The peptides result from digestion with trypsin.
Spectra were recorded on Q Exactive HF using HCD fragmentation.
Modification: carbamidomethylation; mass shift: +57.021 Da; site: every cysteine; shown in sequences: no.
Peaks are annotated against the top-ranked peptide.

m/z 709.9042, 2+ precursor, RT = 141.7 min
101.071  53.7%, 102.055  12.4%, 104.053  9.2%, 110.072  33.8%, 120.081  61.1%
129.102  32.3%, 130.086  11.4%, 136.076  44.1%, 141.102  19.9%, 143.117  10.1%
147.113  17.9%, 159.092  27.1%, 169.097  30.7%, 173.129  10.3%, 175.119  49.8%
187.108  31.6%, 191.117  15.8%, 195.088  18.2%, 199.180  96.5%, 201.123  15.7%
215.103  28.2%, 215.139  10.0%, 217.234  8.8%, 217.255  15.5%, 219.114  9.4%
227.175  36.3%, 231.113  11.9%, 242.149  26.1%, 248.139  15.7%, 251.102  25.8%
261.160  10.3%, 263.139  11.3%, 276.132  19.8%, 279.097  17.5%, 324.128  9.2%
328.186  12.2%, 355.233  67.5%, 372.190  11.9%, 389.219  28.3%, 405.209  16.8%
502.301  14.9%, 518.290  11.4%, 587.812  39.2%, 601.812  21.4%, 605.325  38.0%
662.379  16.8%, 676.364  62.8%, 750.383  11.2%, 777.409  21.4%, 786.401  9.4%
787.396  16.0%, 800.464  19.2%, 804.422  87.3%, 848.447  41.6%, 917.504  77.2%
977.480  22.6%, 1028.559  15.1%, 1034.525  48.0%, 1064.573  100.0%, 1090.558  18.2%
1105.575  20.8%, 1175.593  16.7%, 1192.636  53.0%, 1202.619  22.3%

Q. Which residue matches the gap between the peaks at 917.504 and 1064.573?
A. The residue matching the gap of 147.069 is phenylalanine (F), residue mass 147.068.

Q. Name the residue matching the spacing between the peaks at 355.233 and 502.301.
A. That is a gap of 147.068, so it matches phenylalanine (F) (residue mass 147.068).

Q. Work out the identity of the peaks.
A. y1 +R at 175.119, y3 +TE at 405.209, y4 +I at 518.290, y5 +S at 605.325, y6 +A at 676.364, y7 +Q at 804.422, y8 +L at 917.504, y9 +F at 1064.573, y10 +Q at 1192.636, b2 +LI at 227.175, b3 +Q at 355.233, b4 +F at 502.301, y7-NH3 at 787.396, y10-NH3 at 1175.593, y10-H2O²⁺ at 587.812, a2 at 199.180, internal SI-CO at 173.129, internal SI at 201.123, internal IT at 215.139, internal IQ at 242.149, internal QF-CO at 248.139, internal FL at 261.160, internal QF at 276.132, internal IQF at 389.219, immonium Q at 101.071, immonium E at 102.055, immonium F at 120.081

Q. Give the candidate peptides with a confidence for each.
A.
1. LIQFLQASITER - near certain
Likely co-fragmented peptide: AFPAWADTSVLSR (2+, m/z 710.87): b2 at 219.114, y6 at 662.379, y7 at 777.409, y8 at 848.447, y9 at 1034.525, y11 at 1202.619